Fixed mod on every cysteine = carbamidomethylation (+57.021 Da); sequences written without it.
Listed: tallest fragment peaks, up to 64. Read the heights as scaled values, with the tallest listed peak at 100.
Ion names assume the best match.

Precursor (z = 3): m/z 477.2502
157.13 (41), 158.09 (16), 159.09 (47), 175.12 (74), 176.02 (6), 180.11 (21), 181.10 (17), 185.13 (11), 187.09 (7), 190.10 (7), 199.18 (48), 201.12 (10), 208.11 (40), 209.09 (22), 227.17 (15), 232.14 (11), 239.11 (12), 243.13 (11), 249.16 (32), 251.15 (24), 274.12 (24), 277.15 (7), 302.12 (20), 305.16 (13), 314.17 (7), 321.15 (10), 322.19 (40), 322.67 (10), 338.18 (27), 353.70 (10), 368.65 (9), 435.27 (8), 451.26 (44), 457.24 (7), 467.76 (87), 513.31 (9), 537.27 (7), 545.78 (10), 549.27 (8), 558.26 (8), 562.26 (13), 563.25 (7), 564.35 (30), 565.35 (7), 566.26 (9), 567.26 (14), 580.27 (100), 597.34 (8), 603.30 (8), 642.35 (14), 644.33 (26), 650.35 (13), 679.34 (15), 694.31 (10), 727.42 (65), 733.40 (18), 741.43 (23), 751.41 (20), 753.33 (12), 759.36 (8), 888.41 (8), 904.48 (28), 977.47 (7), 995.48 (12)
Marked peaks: 157.13 a2, 158.09 y1-NH3, 175.12 y1, 185.13 b2, 305.16 y2-NH3, 322.19 y2, 435.27 b4, 545.78 b10-H2O++, 558.26 y9-NH3++, 562.26 y4-H2O, 563.25 y4-NH3, 580.27 y4, 650.35 b6, 679.34 y5, 733.40 b7-H2O, 751.41 b7, 977.47 y8-H2O, 995.48 y8
What it could be:
1. ALLHTNTVEEFR 0.90
PTMs: none
Chemical formula: C63H100N18O20
Monoisotopic mass: 1428.7361 Da
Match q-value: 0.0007
Precursor neutral mass: 1428.729 Da

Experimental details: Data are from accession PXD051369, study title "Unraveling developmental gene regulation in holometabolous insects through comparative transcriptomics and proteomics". Organism: Bombyx mori. Sample details: material: whole animal; time: pupa, day 3 post-pupation; stage: pupa. Enzymatic digestion was performed using trypsin. Recorded with HCD fragmentation (instrument: Orbitrap Exploris 480).